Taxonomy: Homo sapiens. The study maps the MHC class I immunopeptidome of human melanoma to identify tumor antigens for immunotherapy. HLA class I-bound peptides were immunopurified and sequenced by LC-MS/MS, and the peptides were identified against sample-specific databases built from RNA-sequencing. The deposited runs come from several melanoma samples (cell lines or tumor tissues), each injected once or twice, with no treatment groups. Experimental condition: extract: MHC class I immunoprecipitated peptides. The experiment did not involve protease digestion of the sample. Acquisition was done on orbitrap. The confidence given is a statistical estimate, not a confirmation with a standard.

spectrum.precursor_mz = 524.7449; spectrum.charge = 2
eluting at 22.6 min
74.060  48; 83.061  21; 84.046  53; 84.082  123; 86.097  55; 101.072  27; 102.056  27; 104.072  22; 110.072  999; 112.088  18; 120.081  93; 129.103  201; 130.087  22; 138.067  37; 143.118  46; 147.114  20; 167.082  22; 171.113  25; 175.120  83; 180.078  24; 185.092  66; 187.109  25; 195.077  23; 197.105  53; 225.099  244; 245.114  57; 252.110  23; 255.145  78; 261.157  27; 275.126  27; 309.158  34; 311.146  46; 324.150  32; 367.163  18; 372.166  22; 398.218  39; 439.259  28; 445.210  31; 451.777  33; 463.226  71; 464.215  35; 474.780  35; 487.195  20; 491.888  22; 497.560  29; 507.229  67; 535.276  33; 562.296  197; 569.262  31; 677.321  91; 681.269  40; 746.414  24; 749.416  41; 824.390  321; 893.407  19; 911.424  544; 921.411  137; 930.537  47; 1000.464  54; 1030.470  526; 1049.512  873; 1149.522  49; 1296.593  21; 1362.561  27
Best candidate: HSFDSSNVR
Est. probability: 99%
PTMs: none | Chemical formula: C43H65N15O16 | Calculated monoisotopic mass: 1047.4734 Da | Intensity explained: 43% | From protein: Ubiquitin carboxyl-terminal hydrolase 54 (USP54, Q70EL1) | Protein positions: 1435-1443 | Species: Homo sapiens | Neutral mass: 1047.475 Da | Order taken from the database: S5-V8
What each peak is:
imm H: 110.072
y8: 911.424
y7: 824.390
b2: 225.099
y5: 562.296
imm F: 120.081
y6: 677.321
y1: 175.120
a2: 197.105
b3: 372.166
b4: 487.195
y8-18: 893.407
imm R-17: 112.088